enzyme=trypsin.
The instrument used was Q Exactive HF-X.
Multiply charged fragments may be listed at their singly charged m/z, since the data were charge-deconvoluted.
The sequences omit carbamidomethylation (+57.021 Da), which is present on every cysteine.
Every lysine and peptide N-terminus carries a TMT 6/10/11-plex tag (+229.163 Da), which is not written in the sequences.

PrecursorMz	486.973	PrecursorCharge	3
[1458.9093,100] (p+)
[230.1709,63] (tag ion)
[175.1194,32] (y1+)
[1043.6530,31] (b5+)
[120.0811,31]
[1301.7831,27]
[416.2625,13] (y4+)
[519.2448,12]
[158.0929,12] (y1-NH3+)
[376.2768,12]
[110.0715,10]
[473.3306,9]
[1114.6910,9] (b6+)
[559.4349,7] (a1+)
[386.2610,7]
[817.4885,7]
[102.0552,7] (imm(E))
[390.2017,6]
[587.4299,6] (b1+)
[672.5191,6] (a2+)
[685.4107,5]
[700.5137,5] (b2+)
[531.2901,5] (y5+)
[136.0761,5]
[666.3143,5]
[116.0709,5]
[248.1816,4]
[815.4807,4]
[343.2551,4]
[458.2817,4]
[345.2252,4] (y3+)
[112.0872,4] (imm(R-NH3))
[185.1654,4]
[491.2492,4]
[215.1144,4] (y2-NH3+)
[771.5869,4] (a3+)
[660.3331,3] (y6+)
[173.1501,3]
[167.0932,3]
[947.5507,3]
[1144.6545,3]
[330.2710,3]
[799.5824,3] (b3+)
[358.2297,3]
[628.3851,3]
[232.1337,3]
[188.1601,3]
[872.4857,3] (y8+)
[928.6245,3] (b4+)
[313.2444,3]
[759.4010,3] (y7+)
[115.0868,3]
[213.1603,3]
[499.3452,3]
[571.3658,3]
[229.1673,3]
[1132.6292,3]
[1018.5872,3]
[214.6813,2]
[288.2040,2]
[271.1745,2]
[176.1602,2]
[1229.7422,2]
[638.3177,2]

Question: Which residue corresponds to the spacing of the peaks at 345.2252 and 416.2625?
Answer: They sit 71.0373 apart, and that matches alanine (A) (residue mass 71.0371).

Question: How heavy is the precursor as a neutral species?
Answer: 1457.897 Da, where the mass equals 3 times (m/z − 1.00728).

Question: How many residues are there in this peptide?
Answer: The peptide is 9 residues long.

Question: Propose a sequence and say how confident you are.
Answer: KLVEDALGR (high)

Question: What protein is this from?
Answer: Rho guanine nucleotide exchange factor 37 (ARHGEF37, A1IGU5), residues 458 to 466.